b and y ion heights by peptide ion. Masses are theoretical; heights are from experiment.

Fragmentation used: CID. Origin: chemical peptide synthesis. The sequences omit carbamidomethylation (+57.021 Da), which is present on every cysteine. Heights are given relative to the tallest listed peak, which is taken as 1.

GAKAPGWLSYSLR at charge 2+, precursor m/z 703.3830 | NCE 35
Mz 241.640 Int 0.001 = b6++
Mz 257.161 Int 0.032 = b3+
Mz 288.203 Int 0.003 = y2+
Mz 328.198 Int 0.313 = b4+
Mz 375.235 Int 0.011 = y3+
Mz 391.221 Int 0.001 = b8++
Mz 425.251 Int 0.005 = b5+
Mz 434.737 Int 0.001 = b9++
Mz 462.751 Int 0.001 = y7++
Mz 482.272 Int 0.007 = b6+
Mz 491.261 Int 0.001 = y8++
Mz 516.269 Int 0.001 = b10++
Mz 538.298 Int 0.019 = y4+
Mz 539.788 Int 0.055 = y9++
Mz 575.306 Int 0.119 = y10++
Mz 616.327 Int 0.001 = b12++
Mz 625.330 Int 0.057 = y5+
Mz 639.354 Int 0.128 = y11++
Mz 668.352 Int 0.027 = b7+
Mz 674.872 Int 0.013 = y12++
Mz 738.414 Int 0.078 = y6+
Mz 781.436 Int 0.020 = b8+
Mz 868.468 Int 0.008 = b9+
Mz 924.494 Int 0.022 = y7+
Mz 981.515 Int 0.036 = y8+
Mz 1031.531 Int 0.008 = b10+
Mz 1078.568 Int 1.000 = y9+
Mz 1118.563 Int 0.003 = b11+
Mz 1149.605 Int 0.178 = y10+
Mz 1231.647 Int 0.008 = b12+
Mz 1277.700 Int 0.002 = y11+

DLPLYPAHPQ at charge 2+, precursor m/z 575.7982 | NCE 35
Mz 229.118 Int 0.014 = b2+
Mz 244.129 Int 0.010 = y2+
Mz 275.143 Int 0.002 = y5++
Mz 326.171 Int 0.013 = b3+
Mz 381.188 Int 0.003 = y3+
Mz 413.216 Int 0.003 = y7++
Mz 439.255 Int 0.030 = b4+
Mz 452.225 Int 0.006 = y4+
Mz 454.237 Int 0.006 = b8++
Mz 461.743 Int 1.000 = y8++
Mz 502.764 Int 0.024 = b9++
Mz 518.285 Int 0.033 = y9++
Mz 549.278 Int 0.162 = y5+
Mz 602.318 Int 0.093 = b5+
Mz 699.371 Int 0.004 = b6+
Mz 712.341 Int 0.074 = y6+
Mz 770.408 Int 0.003 = b7+
Mz 825.425 Int 0.014 = y7+
Mz 907.467 Int 0.008 = b8+
Mz 922.478 Int 0.037 = y8+
Mz 1004.520 Int 0.024 = b9+
Mz 1035.562 Int 0.001 = y9+

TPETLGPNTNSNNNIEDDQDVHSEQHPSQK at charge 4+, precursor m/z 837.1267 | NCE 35
Mz 275.171 Int 0.002 = y2+
Mz 314.154 Int 0.001 = y8+++
Mz 328.150 Int 0.020 = b3+
Mz 362.203 Int 0.004 = y3+
Mz 362.690 Int 0.004 = y6++
Mz 427.212 Int 0.005 = y7++
Mz 429.198 Int 0.034 = b4+
Mz 431.206 Int 0.004 = y11+++
Mz 459.256 Int 0.031 = y4+
Mz 470.728 Int 0.006 = y8++
Mz 473.892 Int 0.003 = y12+++
Mz 539.257 Int 0.026 = y9++
Mz 542.282 Int 0.112 = b5+
Mz 550.577 Int 0.009 = y14+++
Mz 588.791 Int 0.058 = y10++
Mz 596.315 Int 0.023 = y5+
Mz 599.304 Int 0.056 = b6+
Mz 631.285 Int 0.027 = y16+++
Mz 646.305 Int 0.010 = y11++
Mz 669.300 Int 0.038 = y17+++
Mz 696.356 Int 0.035 = b7+
Mz 724.374 Int 0.010 = y6+
Mz 745.328 Int 0.051 = y19+++
Mz 767.848 Int 0.075 = y13++
Mz 774.339 Int 0.117 = y20+++
Mz 810.399 Int 0.067 = b8+
Mz 812.353 Int 0.059 = y21+++
Mz 846.036 Int 0.001 = y22+++
Mz 853.416 Int 0.010 = y7+
Mz 889.882 Int 1.000 = y15++
Mz 911.447 Int 0.082 = b9+
Mz 940.448 Int 0.013 = y8+
Mz 963.084 Int 0.015 = b26+++
Mz 1003.446 Int 0.214 = y17++
Mz 1024.445 Int 0.001 = b28+++
Mz 1025.490 Int 0.057 = b10+
Mz 1049.800 Int 0.005 = y28+++
Mz 1077.507 Int 0.022 = y9+
Mz 1082.151 Int 0.003 = y29+++
Mz 1112.522 Int 0.028 = b11+
Mz 1176.576 Int 0.010 = y10+
Mz 1203.526 Int 0.005 = b22++
Mz 1226.565 Int 0.023 = b12+
Mz 1247.042 Int 0.001 = b23++
Mz 1291.603 Int 0.001 = y11+
Mz 1325.572 Int 0.002 = y23++
Mz 1340.608 Int 0.014 = b13+
Mz 1402.609 Int 0.001 = y25++
Mz 1419.661 Int 0.003 = y12+
Mz 1444.122 Int 0.001 = b26++
Mz 1454.651 Int 0.012 = b14+
Mz 1534.688 Int 0.003 = y13+
Mz 1536.164 Int 0.001 = b28++
Mz 1811.804 Int 0.001 = b17+

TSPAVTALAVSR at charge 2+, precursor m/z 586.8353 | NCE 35
Mz 175.119 Int 0.005 = y1+
Mz 189.087 Int 0.011 = b2+
Mz 262.151 Int 0.028 = y2+
Mz 286.140 Int 0.001 = b3+
Mz 357.177 Int 0.011 = b4+
Mz 359.216 Int 0.001 = y7++
Mz 361.219 Int 0.050 = y3+
Mz 432.257 Int 0.056 = y4+
Mz 444.269 Int 0.001 = y9++
Mz 456.245 Int 0.053 = b5+
Mz 492.795 Int 1.000 = y10++
Mz 536.311 Int 0.008 = y11++
Mz 545.341 Int 0.046 = y5+
Mz 557.293 Int 0.022 = b6+
Mz 616.378 Int 0.037 = y6+
Mz 628.330 Int 0.021 = b7+
Mz 717.425 Int 0.118 = y7+
Mz 741.414 Int 0.037 = b8+
Mz 812.451 Int 0.032 = b9+
Mz 816.494 Int 0.026 = y8+
Mz 887.531 Int 0.009 = y9+
Mz 911.520 Int 0.031 = b10+
Mz 984.584 Int 0.073 = y10+
Mz 998.552 Int 0.012 = b11+
Mz 1071.616 Int 0.001 = y11+

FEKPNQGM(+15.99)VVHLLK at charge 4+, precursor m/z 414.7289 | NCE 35
Mz 147.113 Int 0.033 = y1+
Mz 187.144 Int 0.010 = y3++
Mz 203.110 Int 0.003 = b3++
Mz 203.808 Int 0.006 = y5+++
Mz 236.830 Int 0.008 = y6+++
Mz 255.674 Int 0.037 = y4++
Mz 260.197 Int 0.032 = y2+
Mz 277.118 Int 0.139 = b2+
Mz 304.849 Int 0.024 = y8+++
Mz 305.208 Int 0.024 = y5++
Mz 308.658 Int 0.053 = b5++
Mz 347.536 Int 0.014 = y9+++
Mz 354.742 Int 0.015 = y6++
Mz 372.687 Int 0.023 = b6++
Mz 373.281 Int 0.091 = y3+
Mz 385.550 Int 0.027 = y10+++
Mz 401.198 Int 0.034 = b7++
Mz 405.213 Int 0.135 = b3+
Mz 417.901 Int 0.001 = y11+++
Mz 428.260 Int 0.110 = y7++
Mz 428.545 Int 0.110 = b11+++
Mz 456.770 Int 0.369 = y8++
Mz 460.599 Int 1.000 = y12+++
Mz 466.240 Int 0.096 = b12+++
Mz 474.716 Int 0.047 = b8++
Mz 502.266 Int 0.040 = b4+
Mz 503.613 Int 0.312 = y13+++
Mz 503.934 Int 0.312 = b13+++
Mz 510.340 Int 0.329 = y4+
Mz 520.800 Int 0.065 = y9++
Mz 524.250 Int 0.071 = b9++
Mz 573.784 Int 0.023 = b10++
Mz 577.821 Int 0.015 = y10++
Mz 609.408 Int 0.063 = y5+
Mz 616.309 Int 0.072 = b5+
Mz 626.348 Int 0.244 = y11++
Mz 642.314 Int 0.041 = b11++
Mz 690.395 Int 0.014 = y12++
Mz 698.856 Int 0.053 = b12++
Mz 708.477 Int 0.038 = y6+
Mz 744.367 Int 0.006 = b6+
Mz 755.398 Int 0.002 = b13++
Mz 801.389 Int 0.002 = b7+
Mz 855.512 Int 0.002 = y7+
Mz 912.534 Int 0.003 = y8+
Mz 948.424 Int 0.004 = b8+
Mz 1040.592 Int 0.001 = y9+
Mz 1047.493 Int 0.001 = b9+
Mz 1146.561 Int 0.001 = b10+

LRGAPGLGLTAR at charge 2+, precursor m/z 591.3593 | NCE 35
Mz 175.119 Int 0.114 = y1+
Mz 246.156 Int 0.026 = y2+
Mz 270.192 Int 0.198 = b2+
Mz 276.666 Int 0.012 = b6++
Mz 315.700 Int 0.022 = y6++
Mz 327.214 Int 0.057 = b3+
Mz 333.208 Int 0.018 = b7++
Mz 344.211 Int 0.014 = y7++
Mz 347.204 Int 0.071 = y3+
Mz 361.719 Int 0.057 = b8++
Mz 392.737 Int 0.084 = y8++
Mz 398.251 Int 0.163 = b4+
Mz 418.261 Int 0.045 = b9++
Mz 428.256 Int 0.021 = y9++
Mz 460.288 Int 0.111 = y4+
Mz 468.785 Int 0.121 = b10++
Mz 495.304 Int 0.072 = b5+
Mz 504.303 Int 0.060 = b11++
Mz 517.309 Int 0.235 = y5+
Mz 534.817 Int 0.350 = y11++
Mz 552.325 Int 0.097 = b6+
Mz 630.393 Int 0.070 = y6+
Mz 665.409 Int 0.183 = b7+
Mz 687.415 Int 0.095 = y7+
Mz 722.431 Int 0.294 = b8+
Mz 784.468 Int 1.000 = y8+
Mz 835.515 Int 0.272 = b9+
Mz 855.505 Int 0.141 = y9+
Mz 912.526 Int 0.986 = y10+
Mz 936.562 Int 0.147 = b10+
Mz 1007.600 Int 0.311 = b11+
Mz 1068.627 Int 0.011 = y11+

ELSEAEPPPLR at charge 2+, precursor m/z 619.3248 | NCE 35
Mz 175.119 Int 0.002 = y1+
Mz 243.134 Int 0.018 = b2+
Mz 288.203 Int 0.045 = y2+
Mz 290.184 Int 0.006 = y5++
Mz 330.166 Int 0.019 = b3+
Mz 385.256 Int 0.019 = y3+
Mz 390.224 Int 0.004 = y7++
Mz 454.745 Int 0.006 = y8++
Mz 459.209 Int 0.020 = b4+
Mz 482.309 Int 0.050 = y4+
Mz 498.261 Int 0.028 = y9++
Mz 530.246 Int 0.054 = b5+
Mz 579.361 Int 1.000 = y5+
Mz 659.288 Int 0.269 = b6+
Mz 708.404 Int 0.162 = y6+
Mz 756.341 Int 0.016 = b7+
Mz 779.441 Int 0.094 = y7+
Mz 853.394 Int 0.009 = b8+
Mz 908.484 Int 0.024 = y8+
Mz 950.447 Int 0.002 = b9+
Mz 995.516 Int 0.057 = y9+
Mz 1063.531 Int 0.016 = b10+
Mz 1108.600 Int 0.001 = y10+

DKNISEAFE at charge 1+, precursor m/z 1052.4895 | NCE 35
Mz 295.129 Int 0.005 = y2+
Mz 358.172 Int 0.018 = b3+
Mz 366.166 Int 0.011 = y3+
Mz 471.256 Int 0.102 = b4+
Mz 495.209 Int 0.020 = y4+
Mz 558.288 Int 0.063 = b5+
Mz 582.241 Int 0.048 = y5+
Mz 687.331 Int 0.254 = b6+
Mz 695.325 Int 0.066 = y6+
Mz 758.368 Int 0.506 = b7+
Mz 809.368 Int 0.044 = y7+
Mz 905.436 Int 1.000 = b8+
Mz 937.463 Int 0.277 = y8+

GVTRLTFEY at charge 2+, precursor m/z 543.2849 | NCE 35
Mz 157.097 Int 0.009 = b2+
Mz 182.081 Int 0.413 = y1+
Mz 258.145 Int 0.013 = b3+
Mz 311.124 Int 0.428 = y2+
Mz 314.692 Int 0.002 = b6++
Mz 414.246 Int 0.052 = b4+
Mz 452.748 Int 1.000 = b8++
Mz 458.192 Int 0.264 = y3+
Mz 465.240 Int 0.040 = y7++
Mz 527.330 Int 0.125 = b5+
Mz 559.240 Int 0.092 = y4+
Mz 628.378 Int 0.375 = b6+
Mz 672.324 Int 0.025 = y5+
Mz 775.446 Int 0.667 = b7+
Mz 828.425 Int 0.017 = y6+
Mz 904.489 Int 0.690 = b8+
Mz 929.473 Int 0.045 = y7+

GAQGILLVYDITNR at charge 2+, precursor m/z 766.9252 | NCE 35
Mz 257.124 Int 0.012 = b3+
Mz 289.162 Int 0.135 = y2+
Mz 314.146 Int 0.024 = b4+
Mz 390.210 Int 0.201 = y3+
Mz 427.230 Int 0.100 = b5+
Mz 497.272 Int 0.004 = y8++
Mz 503.294 Int 0.175 = y4+
Mz 540.314 Int 0.180 = b6+
Mz 553.814 Int 0.011 = y9++
Mz 610.356 Int 0.001 = y10++
Mz 618.321 Int 0.490 = y5+
Mz 653.398 Int 0.360 = b7+
Mz 702.896 Int 0.095 = y12++
Mz 738.414 Int 0.023 = y13++
Mz 752.466 Int 0.720 = b8+
Mz 781.384 Int 1.000 = y6+
Mz 880.452 Int 0.666 = y7+
Mz 915.530 Int 0.347 = b9+
Mz 993.536 Int 0.487 = y8+
Mz 1030.557 Int 0.105 = b10+
Mz 1106.620 Int 0.468 = y9+
Mz 1143.641 Int 0.229 = b11+
Mz 1219.704 Int 0.034 = y10+
Mz 1244.688 Int 0.311 = b12+
Mz 1276.726 Int 0.064 = y11+
Mz 1358.731 Int 0.023 = b13+
Mz 1404.785 Int 0.002 = y12+